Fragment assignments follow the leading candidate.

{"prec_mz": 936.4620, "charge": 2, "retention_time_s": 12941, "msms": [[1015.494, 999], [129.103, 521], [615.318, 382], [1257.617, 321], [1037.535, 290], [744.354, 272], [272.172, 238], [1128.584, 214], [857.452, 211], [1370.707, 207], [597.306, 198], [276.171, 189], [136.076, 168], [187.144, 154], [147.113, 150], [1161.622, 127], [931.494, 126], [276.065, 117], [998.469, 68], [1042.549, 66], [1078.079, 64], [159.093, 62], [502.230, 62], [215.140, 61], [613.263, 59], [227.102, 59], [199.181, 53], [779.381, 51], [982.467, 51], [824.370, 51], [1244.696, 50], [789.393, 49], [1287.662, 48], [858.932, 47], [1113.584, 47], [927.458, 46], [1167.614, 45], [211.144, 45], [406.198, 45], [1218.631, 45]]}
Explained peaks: y8 at 1015.494, y1-H2O at 129.103, b5 at 615.318, y10 at 1257.617, b6 at 744.354, y9 at 1128.584, b7 at 857.452, y11 at 1370.707, b5-H2O at 597.306, internal FK at 276.171, imm Y at 136.076, y1 at 147.113, y8-NH3 at 998.469, b4 at 502.230, internal PE at 227.102, y6 at 789.393, precursor-H2O++ at 927.458, internal IP at 211.144
Peptide: [Gln->pyro-Glu]-QDFKIEIPEYFNFAK
Reliability: fairly high
Not ruled out: none
Mods: cyclisation to pyroglutamate on the N-terminus; Elemental formula: C91H126N18O25; Calculated monoisotopic mass: 1870.9142 Da; Intensity explained: 69%; Cleavages seen: 6 of 14; From protein: Acyl-coenzyme A synthetase ACSM3, mitochondrial (Acsm3, Q3UNX5); Position in protein: 42-56; Precursor neutral mass: 1870.909 Da; Order taken from the database: Q1-K4, P8-E9, Y10-A14

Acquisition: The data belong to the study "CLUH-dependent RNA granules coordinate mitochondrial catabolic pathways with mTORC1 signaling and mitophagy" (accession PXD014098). Species: Mus musculus. Sample conditions: material: primary hepatocytes; genotype: liver-specific Cluh knockout. The proteins had been digested by trypsin. How were the spectra acquired? On Q Exactive, using HCD.